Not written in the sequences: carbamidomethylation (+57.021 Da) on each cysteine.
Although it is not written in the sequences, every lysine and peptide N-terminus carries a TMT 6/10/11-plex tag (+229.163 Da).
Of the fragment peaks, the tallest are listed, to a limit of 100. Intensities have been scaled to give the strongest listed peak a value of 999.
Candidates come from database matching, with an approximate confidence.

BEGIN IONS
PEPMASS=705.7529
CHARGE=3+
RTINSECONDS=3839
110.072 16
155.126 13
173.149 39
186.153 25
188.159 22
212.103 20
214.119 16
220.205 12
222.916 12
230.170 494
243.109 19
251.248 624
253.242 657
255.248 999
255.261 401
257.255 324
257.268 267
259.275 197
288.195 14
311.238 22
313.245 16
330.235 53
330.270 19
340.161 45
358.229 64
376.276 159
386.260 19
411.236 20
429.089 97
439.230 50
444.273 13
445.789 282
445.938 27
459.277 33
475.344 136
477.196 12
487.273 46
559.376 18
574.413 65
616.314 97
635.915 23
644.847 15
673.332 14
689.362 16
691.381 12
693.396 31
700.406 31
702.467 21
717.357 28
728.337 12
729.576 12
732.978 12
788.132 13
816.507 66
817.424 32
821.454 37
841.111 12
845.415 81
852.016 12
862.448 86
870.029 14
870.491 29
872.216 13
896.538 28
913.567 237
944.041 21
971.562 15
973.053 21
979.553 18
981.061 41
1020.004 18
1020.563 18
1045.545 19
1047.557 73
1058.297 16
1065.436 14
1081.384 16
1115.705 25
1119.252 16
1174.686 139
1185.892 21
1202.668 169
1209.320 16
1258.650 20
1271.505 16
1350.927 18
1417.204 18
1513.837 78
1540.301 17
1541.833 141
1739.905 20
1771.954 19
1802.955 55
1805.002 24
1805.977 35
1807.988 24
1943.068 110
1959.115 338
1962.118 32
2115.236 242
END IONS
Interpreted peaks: y1 (376.276), y2 (475.344), y3 (574.413), y4 (702.467), y5 (816.507), y6 (913.567), y7²⁺ (635.915), b1 (358.229), b2 (487.273), b3 (616.314), b4 (717.357), b5 (845.415), b6 (1202.668), b9 (1541.833), b11²⁺ (870.491), y6-NH3 (896.538), a1 (330.235), a2 (459.277), a4 (689.362), a5 (817.424), a6 (1174.686), a9 (1513.837), p (2115.236), intact tag (230.170)
Interpretation: QEETQKPNQVVK - 0.99
Modifications: only the fixed ones; Formula: C84[13C]12H162N21[15N]3O28; Calculated mass: 2114.2304 Da; Precursor mass error: +3.1 ppm; Taxon: Cyprinodon variegatus; Measured neutral mass: 2114.237 Da

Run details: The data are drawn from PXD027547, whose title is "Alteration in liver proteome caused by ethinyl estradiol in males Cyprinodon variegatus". The sample comes from Cyprinodon variegatus. Conditions of this sample: run type: fraction series; material: liver; sex: male; TMT mix: 5 ethinyl estradiol 100 ng/L pools and 5 solvent control (DMSO) pools; time: 7 days exposure. Protein digestion was performed with trypsin. MS instrument: LTQ Orbitrap Elite.